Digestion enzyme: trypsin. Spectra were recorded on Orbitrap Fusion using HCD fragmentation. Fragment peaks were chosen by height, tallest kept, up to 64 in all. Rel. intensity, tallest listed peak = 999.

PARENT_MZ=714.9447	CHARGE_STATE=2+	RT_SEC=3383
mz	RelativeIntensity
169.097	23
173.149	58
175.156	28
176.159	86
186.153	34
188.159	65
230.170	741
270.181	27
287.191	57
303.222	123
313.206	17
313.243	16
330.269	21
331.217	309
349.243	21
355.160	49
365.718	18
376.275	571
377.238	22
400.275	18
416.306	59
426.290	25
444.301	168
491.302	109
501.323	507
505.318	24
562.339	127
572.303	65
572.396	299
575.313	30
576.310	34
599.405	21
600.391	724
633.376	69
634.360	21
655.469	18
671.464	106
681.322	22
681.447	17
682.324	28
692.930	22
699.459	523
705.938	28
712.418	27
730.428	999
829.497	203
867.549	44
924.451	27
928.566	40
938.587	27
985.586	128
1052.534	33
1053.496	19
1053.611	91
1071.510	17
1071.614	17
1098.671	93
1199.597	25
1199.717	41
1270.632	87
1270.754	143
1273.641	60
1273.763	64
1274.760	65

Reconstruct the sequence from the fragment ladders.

For precursor m/z 714.9447 and charge 2+: neutral mass 1427.875 Da.

The y ladder begins at 19.018 (water plus a proton) and is read from the C-terminus:
y1 376.275: +357.257 = K(+229.16)
y2 491.302: +115.027 = D
y3 562.339: +71.037 = A
y4 633.376: +71.037 = A
y5 730.428: +97.052 = P
y6 829.497: +99.069 = V
y7 928.566: +99.069 = V
y8 985.586: +57.020 = G
y9 1098.671: +113.085 = L/I
Spacing between the final y ion and MH+: 330.21 = T with the terminal +229.16

b ladder as read from the N-terminus, with a proton (1.007) as the base:
b1 331.217: +330.210 = T with the terminal +229.16
b2 444.301: +113.084 = L/I
b3 501.323: +57.022 = G
b4 600.391: +99.068 = V
b5 699.459: +99.068 = V
b7 867.549: +168.090 = a gap that could be A + P
b8 938.587: +71.038 = A
b9 1053.611: +115.024 = D
From: last b ion; to: whole peptide (MH+ - H2O); difference: 357.26 = K(+229.16)

The spectrum is assigned to (tmt)-TLGVVPAADK(tmt), calculated mass 1427.875 Da. Telling L from I takes more than these masses.

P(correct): 0.99
Peak identities: 169.097 [internal-PA]; 230.170 [tag ion]; 270.181 [internal-LGV]; 303.222 [a1]; 331.217 [b1]; 355.160 [internal-PAAD]; 365.718 [y5++]; 376.275 [y1]; 416.306 [a2]; 426.290 [b2-H2O]; 444.301 [b2]; 491.302 [y2]; 501.323 [b3]; 562.339 [y3]; 572.396 [a4]; 600.391 [b4]; 633.376 [y4]; 671.464 [a5]; 681.447 [b5-H2O]; 699.459 [b5]; 705.938 [parent-H2O++]; 712.418 [y5-H2O]; 730.428 [y5]; 829.497 [y6]; 867.549 [b7]; 928.566 [y7]; 938.587 [b8]; 985.586 [y8]; 1053.611 [b9]; 1098.671 [y9]